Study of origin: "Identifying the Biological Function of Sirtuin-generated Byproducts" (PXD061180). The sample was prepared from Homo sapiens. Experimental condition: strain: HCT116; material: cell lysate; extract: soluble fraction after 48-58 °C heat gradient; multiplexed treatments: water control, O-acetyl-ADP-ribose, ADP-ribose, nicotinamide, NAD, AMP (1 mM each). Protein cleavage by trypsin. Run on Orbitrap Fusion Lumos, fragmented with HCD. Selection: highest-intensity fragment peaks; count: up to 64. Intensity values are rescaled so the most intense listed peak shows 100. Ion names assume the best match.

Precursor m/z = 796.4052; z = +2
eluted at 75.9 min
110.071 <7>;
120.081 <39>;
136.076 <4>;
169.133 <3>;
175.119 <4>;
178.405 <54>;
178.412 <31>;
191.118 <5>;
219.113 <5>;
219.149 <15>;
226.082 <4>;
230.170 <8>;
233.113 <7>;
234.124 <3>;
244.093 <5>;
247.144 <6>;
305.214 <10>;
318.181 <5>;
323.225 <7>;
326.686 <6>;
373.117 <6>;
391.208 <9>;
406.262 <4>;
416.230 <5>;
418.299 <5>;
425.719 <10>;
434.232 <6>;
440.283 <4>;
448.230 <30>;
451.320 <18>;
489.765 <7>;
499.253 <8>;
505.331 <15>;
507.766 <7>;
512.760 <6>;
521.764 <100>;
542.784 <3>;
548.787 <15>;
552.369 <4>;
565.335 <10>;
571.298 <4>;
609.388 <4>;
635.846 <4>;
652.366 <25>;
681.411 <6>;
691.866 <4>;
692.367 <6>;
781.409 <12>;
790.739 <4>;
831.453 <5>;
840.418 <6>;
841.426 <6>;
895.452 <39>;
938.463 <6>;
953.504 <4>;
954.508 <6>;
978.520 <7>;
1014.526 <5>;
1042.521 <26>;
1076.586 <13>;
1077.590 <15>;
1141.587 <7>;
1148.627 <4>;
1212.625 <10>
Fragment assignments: y2 = 233.113; b1 = 406.262; b2 = 505.331; b3 = 652.366; b4 = 781.409; b5 = 895.452; b6 = 1042.521; b7 = 1141.587; b8 = 1212.625; b5-CH4SO = 831.453; b6-CH4SO = 978.520; b7-CH4SO = 1077.590; b8-CH4SO = 1148.627; a6 = 1014.526; int FVA = 318.181; immonium F = 120.081; cleaved tag = 305.214
Top hit: (tmtpro)-TVM(ox)ENFVAFVD 0.99
Mods: a TMTpro tag on the N-terminus and oxidation on M3 | Chemical formula: C66[13C]7H111N13[15N]2O22S | Precursor error: +2.1 ppm | Protein: Albumin (ALB, P02769) | Location: 569-579 | Organism: Bos taurus | Precursor neutral mass: 1590.796 Da | Termini: one end was not made by the enzyme | Residues the ladder does not order: V10-D11